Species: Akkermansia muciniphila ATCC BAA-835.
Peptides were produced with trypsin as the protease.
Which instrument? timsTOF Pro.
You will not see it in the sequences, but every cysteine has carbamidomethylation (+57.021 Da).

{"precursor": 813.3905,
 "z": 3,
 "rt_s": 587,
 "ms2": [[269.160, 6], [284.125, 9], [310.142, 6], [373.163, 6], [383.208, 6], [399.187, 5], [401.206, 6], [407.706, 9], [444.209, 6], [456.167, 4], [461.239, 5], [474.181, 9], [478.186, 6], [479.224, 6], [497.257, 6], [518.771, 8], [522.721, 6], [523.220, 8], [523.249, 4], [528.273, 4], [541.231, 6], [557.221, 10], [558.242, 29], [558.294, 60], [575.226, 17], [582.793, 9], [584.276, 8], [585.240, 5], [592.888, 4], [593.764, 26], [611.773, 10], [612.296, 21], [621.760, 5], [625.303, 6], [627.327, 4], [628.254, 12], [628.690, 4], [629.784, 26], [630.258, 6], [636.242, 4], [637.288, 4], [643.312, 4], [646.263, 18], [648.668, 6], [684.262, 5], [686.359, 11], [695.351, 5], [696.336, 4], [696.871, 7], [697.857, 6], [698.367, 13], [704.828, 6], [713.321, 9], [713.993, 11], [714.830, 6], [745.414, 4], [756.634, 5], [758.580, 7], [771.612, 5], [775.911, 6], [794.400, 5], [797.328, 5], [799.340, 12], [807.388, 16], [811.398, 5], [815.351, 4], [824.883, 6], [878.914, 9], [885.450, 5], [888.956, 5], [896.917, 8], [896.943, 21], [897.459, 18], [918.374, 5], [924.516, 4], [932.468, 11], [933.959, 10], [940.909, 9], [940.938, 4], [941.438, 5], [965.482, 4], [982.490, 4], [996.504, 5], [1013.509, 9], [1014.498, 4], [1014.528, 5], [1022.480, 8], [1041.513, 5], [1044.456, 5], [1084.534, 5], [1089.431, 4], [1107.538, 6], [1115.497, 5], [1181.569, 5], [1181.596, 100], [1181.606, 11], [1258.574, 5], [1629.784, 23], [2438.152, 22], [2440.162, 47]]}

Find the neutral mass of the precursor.
The calculation (m/z − 1.00728) × 3 returns 2437.150 Da.

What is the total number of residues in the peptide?
The peptide has 25 residues.

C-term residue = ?
It is arginine (R).

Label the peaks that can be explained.
461.239 -> y5, 558.294 -> y6 +P, 686.359 -> y7 +Q, 407.706 -> y8²⁺ +Q, 885.450 -> y9 +A, 1013.509 -> y10 +Q, 1084.534 -> y11 +A, 1181.606 -> y12 +P, 697.857 -> y15²⁺ +AAA, 896.943 -> y19²⁺, 932.468 -> y20²⁺ +A, 474.181 -> b4, 575.226 -> b5 +T, 646.263 -> b6 +A, 1044.456 -> b10, 1115.497 -> b11 +A, 996.504 -> y10-NH3, 582.793 -> y12-NH3²⁺, 456.167 -> b4-H2O, 557.221 -> b5-H2O, 628.254 -> b6-H2O, 797.328 -> b8-NH3, 807.388 -> p-H2O³⁺, 2438.152 -> p, 399.187 -> int PATE

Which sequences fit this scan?
- ETENTAPATEAAAPAQAQQPATGGR 0.99

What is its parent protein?
Small ribosomal subunit protein uS5 (rpsE, A0A2N8I790), residues 4 to 28.

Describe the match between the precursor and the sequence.
By calculation the m/z is 813.3896, which means an error of +1.1 ppm.

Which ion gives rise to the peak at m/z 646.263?
m/z: 646.263 | Ion: b6 | Description: the first 6 residues (ETENTA), charge 1+